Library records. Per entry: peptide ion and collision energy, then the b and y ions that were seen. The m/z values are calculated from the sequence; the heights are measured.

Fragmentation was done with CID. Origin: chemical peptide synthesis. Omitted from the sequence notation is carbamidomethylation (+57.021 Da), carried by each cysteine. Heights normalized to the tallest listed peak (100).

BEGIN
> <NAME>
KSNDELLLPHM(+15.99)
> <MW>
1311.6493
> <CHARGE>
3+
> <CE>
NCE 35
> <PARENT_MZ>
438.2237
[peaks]
1097.530;1% [y9]  913.499;1% [b8]  800.415;26% [b7]  739.417;1% [y6]  687.331;28% [b6]  626.333;18% [y5]
574.309;22% [b10^2]  574.247;22% [b5]  549.268;1% [y9^2]  513.249;37% [y4]  505.779;1% [b9^2]  457.253;41% [b8^2]
445.204;1% [b4]  400.165;100% [y3]  370.212;4% [y6^2]  344.169;9% [b6^2]  330.177;3% [b3]  313.670;13% [y5^2]
303.112;2% [y2]  287.627;2% [b5^2]  257.128;10% [y4^2]  223.106;1% [b4^2]  216.134;1% [b2]  200.586;4% [y3^2]
166.053;2% [y1]  152.060;1% [y2^2]
END

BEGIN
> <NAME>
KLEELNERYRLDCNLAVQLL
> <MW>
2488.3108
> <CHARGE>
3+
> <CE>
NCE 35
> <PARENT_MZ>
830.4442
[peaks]
1477.783;1% [y12]  1444.791;1% [b11]  1331.707;1% [b10]  1314.720;2% [y11]  1181.115;16% [y19^2]  1179.615;18% [b19^2]
1175.605;2% [b9]  1158.619;1% [y10]  1123.073;100% [b18^2]  1060.052;18% [y17^2]  1059.044;68% [b17^2]  1045.535;11% [y9]
1012.542;1% [b8]  1009.510;24% [b16^2]  995.531;1% [y16^2]  973.991;6% [b15^2]  930.508;5% [y8]  917.449;3% [b14^2]
860.428;2% [b13^2]  856.441;2% [b7]  817.446;3% [y13^2]  780.412;34% [b12^2]  770.477;2% [y7]  739.395;4% [y12^2]
727.398;3% [b6]  666.357;1% [b10^2]  656.434;4% [y6]  588.306;2% [b9^2]  543.350;1% [y5]  506.775;1% [b8^2]
500.271;1% [b4]  472.313;1% [y4]  428.724;1% [b7^2]  373.245;4% [y3]  371.229;1% [b3]  307.181;1% [b5^2]
245.186;2% [y2]  242.186;1% [b2]
END

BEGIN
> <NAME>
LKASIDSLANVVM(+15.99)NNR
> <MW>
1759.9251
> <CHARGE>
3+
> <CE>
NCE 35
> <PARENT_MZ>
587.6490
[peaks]
1248.600;1% [y11]  1211.699;1% [b12]  1133.573;1% [y10]  1112.631;8% [b11]  1046.541;1% [y9]  1013.563;7% [b10]
933.457;3% [y8]  899.520;11% [b9]  862.420;15% [y7]  828.483;7% [b8]  824.428;2% [y15^2]  793.914;4% [b15^2]
760.380;5% [y14^2]  748.377;10% [y6]  736.893;2% [b14^2]  724.862;1% [y13^2]  715.398;4% [b7]  681.346;2% [y12^2]
679.871;8% [b13^2]  649.309;100% [y5]  628.366;5% [b6]  624.804;2% [y11^2]  606.353;4% [b12^2]  567.290;4% [y10^2]
556.819;29% [b11^2]  550.240;56% [y4]  523.774;2% [y9^2]  513.340;5% [b5]  507.285;8% [b10^2]  467.232;7% [y8^2]
450.263;5% [b9^2]  431.714;11% [y7^2]  414.745;2% [b8^2]  403.205;15% [y3]  374.692;4% [y6^2]  358.203;1% [b7^2]
325.158;13% [y5^2]  313.223;1% [b3]  289.162;2% [y2]  275.624;2% [y4^2]  257.173;1% [b5^2]  242.186;3% [b2]
175.119;1% [y1]
END

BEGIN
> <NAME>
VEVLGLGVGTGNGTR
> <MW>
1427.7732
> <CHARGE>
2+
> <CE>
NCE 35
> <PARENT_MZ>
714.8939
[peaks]
1329.712;1% [y14]  1254.669;3% [b14]  1200.670;5% [y13]  1153.621;2% [b13]  1101.601;19% [y12]  1096.600;6% [b12]
988.517;60% [y11]  982.557;4% [b11]  931.496;19% [y10]  925.535;14% [b10]  824.488;17% [b9]  818.411;100% [y9]
767.466;65% [b8]  761.390;27% [y8]  668.398;21% [b7]  665.360;3% [y14^2]  662.322;98% [y7]  611.376;44% [b6]
605.300;26% [y6]  600.838;24% [y13^2]  551.304;12% [y12^2]  504.252;24% [y5]  498.292;11% [b5]  494.762;9% [y11^2]
466.251;2% [y10^2]  447.231;7% [y4]  441.271;10% [b4]  409.709;1% [y9^2]  381.199;3% [y8^2]  333.188;5% [y3]
328.187;14% [b3]  276.167;1% [y2]  229.118;8% [b2]
END

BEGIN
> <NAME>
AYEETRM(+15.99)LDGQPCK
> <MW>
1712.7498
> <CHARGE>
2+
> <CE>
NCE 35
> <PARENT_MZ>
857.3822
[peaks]
1567.652;1% [b13]  1479.657;1% [y12]  1350.614;1% [y11]  1310.568;69% [b11]  1221.571;4% [y10]  1182.510;3% [b10]
1125.488;76% [b9]  1120.524;2% [y9]  1010.461;6% [b8]  964.423;5% [y8]  897.377;3% [b7]  821.864;7% [y13^2]
817.387;6% [y7]  784.329;3% [b13^2]  750.342;10% [b6]  740.332;3% [y12^2]  704.314;8% [b12^2]  704.303;8% [y6]
655.788;2% [b11^2]  611.289;4% [y10^2]  594.241;2% [b5]  589.276;100% [y5]  563.248;1% [b9^2]  532.255;1% [y4]
505.734;1% [b8^2]  493.193;1% [b4]  409.197;1% [y7^2]  404.196;65% [y3]  364.150;1% [b3]  307.143;6% [y2]
END

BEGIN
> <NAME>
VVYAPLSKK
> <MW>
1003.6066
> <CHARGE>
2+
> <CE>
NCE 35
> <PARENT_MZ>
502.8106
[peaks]
905.545;2% [y8]  858.508;1% [b8]  806.477;100% [y7]  730.413;1% [b7]  643.414;20% [y6]  643.381;20% [b6]
572.377;33% [y5]  530.297;1% [b5]  475.324;1% [y4]  453.276;16% [y8^2]  433.245;7% [b4]  403.742;48% [y7^2]
362.240;11% [y3]  362.207;11% [b3]  322.211;1% [y6^2]  286.692;3% [y5^2]  275.208;1% [y2]  199.144;19% [b2]
147.113;1% [y1]
END

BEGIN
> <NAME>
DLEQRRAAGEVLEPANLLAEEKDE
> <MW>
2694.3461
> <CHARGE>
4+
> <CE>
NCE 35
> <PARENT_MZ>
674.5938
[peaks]
1470.732;1% [y13]  1357.648;1% [y12]  1338.712;1% [b12]  1290.667;1% [y23^2]  1274.654;1% [b23^2]  1228.606;1% [y11]
1153.093;17% [b21^2]  1131.553;1% [y10]  1126.560;1% [b10]  1105.574;1% [y20^2]  1088.572;4% [b20^2]  1060.516;2% [y9]
1027.524;1% [y19^2]  1024.050;6% [b19^2]  988.532;16% [b18^2]  949.473;1% [y18^2]  946.473;2% [y8]  931.990;100% [b17^2]
878.436;1% [y16^2]  875.448;82% [b16^2]  869.459;1% [b7]  860.780;1% [y23^3]  850.105;84% [b23^3]  833.389;21% [y7]
823.086;1% [y22^3]  818.426;17% [b15^2]  811.763;27% [b22^3]  798.422;1% [b6]  785.404;1% [y14^2]  782.908;1% [b14^2]
769.064;5% [b21^3]  737.385;1% [y20^3]  734.381;25% [b13^2]  726.050;7% [b20^3]  720.305;71% [y6]  685.352;1% [y19^3]
683.036;23% [b19^3]  679.328;1% [y12^2]  669.860;1% [b12^2]  659.357;17% [b18^3]  649.268;29% [y5]  642.321;1% [b5]
614.806;6% [y11^2]  613.318;7% [b11^2]  583.967;14% [b16^3]  566.280;1% [y10^2]  563.784;2% [b10^2]  545.953;2% [b15^3]
530.761;4% [y9^2]  522.274;3% [b14^3]  520.225;13% [y4]  499.262;1% [b9^2]  489.923;1% [b13^3]  486.219;1% [b4]
446.909;1% [b12^3]  435.233;1% [b7^2]  417.198;5% [y7^2]  409.214;1% [b11^3]  399.714;1% [b6^2]  391.182;6% [y3]
376.191;1% [b10^3]  360.656;1% [y6^2]  358.161;1% [b3]  333.177;1% [b9^3]  325.137;1% [y5^2]  321.664;1% [b5^2]
314.170;1% [b8^3]  290.491;1% [b7^3]  266.812;1% [b6^3]  263.087;5% [y2]  229.118;1% [b2]
END